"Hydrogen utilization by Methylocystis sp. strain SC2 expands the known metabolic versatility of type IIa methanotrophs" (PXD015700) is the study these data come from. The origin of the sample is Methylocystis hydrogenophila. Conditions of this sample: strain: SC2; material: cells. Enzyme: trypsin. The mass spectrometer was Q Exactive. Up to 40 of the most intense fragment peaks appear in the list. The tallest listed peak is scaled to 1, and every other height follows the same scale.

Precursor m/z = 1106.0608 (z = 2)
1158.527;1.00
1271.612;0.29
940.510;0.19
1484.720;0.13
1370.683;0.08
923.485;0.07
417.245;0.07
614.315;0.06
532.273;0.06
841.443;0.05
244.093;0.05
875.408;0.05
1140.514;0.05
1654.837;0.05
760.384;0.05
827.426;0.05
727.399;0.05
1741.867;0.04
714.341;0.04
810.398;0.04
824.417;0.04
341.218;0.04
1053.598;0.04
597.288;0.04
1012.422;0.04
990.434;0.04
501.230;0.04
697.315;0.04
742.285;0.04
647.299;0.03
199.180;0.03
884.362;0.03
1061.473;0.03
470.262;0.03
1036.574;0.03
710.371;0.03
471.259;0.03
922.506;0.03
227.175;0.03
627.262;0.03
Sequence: IINESGLNVIPADDLDDAAQK
Conf.: almost certain, 99%
Modified residues: none; Elemental formula: C94H155N25O36; Precursor error: +0.2 ppm; Matched intensity: 89%; Cleavages seen: 16 of 20; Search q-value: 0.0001; Observed mass: 2210.107 Da; Order not shown by the fragments: A18-K21
Peak assignments:
1158.527;1.00 <y11>
1271.612;0.29 <y12>
940.510;0.19 <b9>
1484.720;0.13 <y14>
1370.683;0.08 <y13>
923.485;0.07 <b9-17>
417.245;0.07 <y4>
614.315;0.06 <b6>
532.273;0.06 <y5>
841.443;0.05 <b8>
244.093;0.05 <int NE>
875.408;0.05 <y8>
1140.514;0.05 <y11-18>
1654.837;0.05 <y16>
760.384;0.05 <y7>
827.426;0.05 <none>
727.399;0.05 <b7>
1741.867;0.04 <y17>
714.341;0.04 <none>
810.398;0.04 <none>
824.417;0.04 <b8-17>
341.218;0.04 <b3>
1053.598;0.04 <b10>
597.288;0.04 <b6-17>
1012.422;0.04 <none>
990.434;0.04 <y9>
501.230;0.04 <none>
697.315;0.04 <none>
742.285;0.04 <none>
647.299;0.03 <y6>
199.180;0.03 <a2>
884.362;0.03 <none>
1061.473;0.03 <y10>
470.262;0.03 <b4>
1036.574;0.03 <b10-17>
710.371;0.03 <b7-17>
471.259;0.03 <none>
922.506;0.03 <b9-18>
227.175;0.03 <b2>
627.262;0.03 <int PADDLD>